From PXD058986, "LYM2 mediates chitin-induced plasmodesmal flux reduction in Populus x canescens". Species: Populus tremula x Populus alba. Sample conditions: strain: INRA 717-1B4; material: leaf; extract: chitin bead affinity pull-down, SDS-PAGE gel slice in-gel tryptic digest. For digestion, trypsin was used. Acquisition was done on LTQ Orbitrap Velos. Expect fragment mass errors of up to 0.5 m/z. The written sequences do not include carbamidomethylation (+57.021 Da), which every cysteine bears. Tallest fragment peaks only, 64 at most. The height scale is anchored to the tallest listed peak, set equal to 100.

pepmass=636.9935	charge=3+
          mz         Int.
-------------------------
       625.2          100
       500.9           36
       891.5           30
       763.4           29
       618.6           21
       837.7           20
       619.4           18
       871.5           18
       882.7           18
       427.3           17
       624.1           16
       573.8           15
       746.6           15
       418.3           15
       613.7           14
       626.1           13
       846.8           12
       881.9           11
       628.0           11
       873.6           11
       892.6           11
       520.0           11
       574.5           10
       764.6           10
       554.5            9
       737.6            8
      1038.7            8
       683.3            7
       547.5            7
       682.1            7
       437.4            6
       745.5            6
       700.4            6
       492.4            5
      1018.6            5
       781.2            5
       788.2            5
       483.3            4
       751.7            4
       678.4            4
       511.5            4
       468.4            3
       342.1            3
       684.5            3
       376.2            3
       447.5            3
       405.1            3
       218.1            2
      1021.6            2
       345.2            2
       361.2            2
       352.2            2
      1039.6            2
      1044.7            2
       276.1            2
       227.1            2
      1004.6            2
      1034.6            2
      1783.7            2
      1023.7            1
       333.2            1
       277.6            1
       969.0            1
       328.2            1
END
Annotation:
218.1: y2
342.1: b6^2+
418.3: y4
427.3: a4 or b8-H2O^2+
500.9: b9-H2O^2+
520.0: y9^2+
547.5: y5
554.5: b5
573.8: b10^2+
613.7: y11^2+
678.4: y12^2+
682.1: b12^2+
683.3: b6
737.6: b13-H2O^2+
745.5: y7-H2O
746.6: b13^2+
763.4: y7
764.6: y7 isotope
837.7: b15-H2O^2+
846.8: b15^2+
871.5: b8
881.9: b16^2+
891.5: y8
892.6: y8 isotope
1018.6: b9
1021.6: y9-NH3
1038.7: y9
1039.6: y9 isotope
Sequence: RLNAVESTFQDTESIAK
Estimated confidence: confident
Mods: none
Chemical formula: C81H133N23O30
Monoisotopic mass: 1907.9589 Da
Explained intensity: 53%
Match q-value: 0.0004
Observed mass: 1907.959 Da